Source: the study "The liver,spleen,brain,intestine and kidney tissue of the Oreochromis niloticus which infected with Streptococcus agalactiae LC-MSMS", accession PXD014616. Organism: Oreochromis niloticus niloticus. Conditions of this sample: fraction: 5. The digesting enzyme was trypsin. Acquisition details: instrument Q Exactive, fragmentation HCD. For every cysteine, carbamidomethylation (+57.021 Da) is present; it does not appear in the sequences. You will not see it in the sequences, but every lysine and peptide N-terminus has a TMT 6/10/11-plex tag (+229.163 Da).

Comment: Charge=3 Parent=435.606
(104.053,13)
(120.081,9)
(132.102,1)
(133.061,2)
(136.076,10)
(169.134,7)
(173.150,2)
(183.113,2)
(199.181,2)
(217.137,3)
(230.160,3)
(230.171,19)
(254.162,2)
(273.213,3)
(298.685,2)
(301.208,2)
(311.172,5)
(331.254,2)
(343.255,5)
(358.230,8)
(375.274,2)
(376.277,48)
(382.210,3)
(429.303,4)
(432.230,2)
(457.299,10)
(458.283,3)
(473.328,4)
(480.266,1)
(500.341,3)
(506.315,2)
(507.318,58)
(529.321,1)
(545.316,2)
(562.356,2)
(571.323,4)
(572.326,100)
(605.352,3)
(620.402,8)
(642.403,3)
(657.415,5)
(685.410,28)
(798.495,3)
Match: AGVDLLMK (very strong)
Chemical formula: C53[13C]8H107N11[15N]2O15S | Cleavages seen: 7 of 7 | Source protein: Actin-related protein 2/3 complex subunit 5 (LOC100702953, A0A669EZ76) | Protein's organism: Oreochromis niloticus | Measured neutral mass: 1303.796 Da | Order not shown by the fragments: none
What each peak is: 376.277 is y1; 507.318 is y2; 254.162 is y2²⁺; 620.402 is y3; 301.208 is b1; 358.230 is b2; 457.299 is b3; 572.326 is b4; 685.410 is b5; 798.495 is b6; 273.213 is a1; 429.303 is a3; 657.415 is a5; 104.053 is imm M; 230.171 is tag ion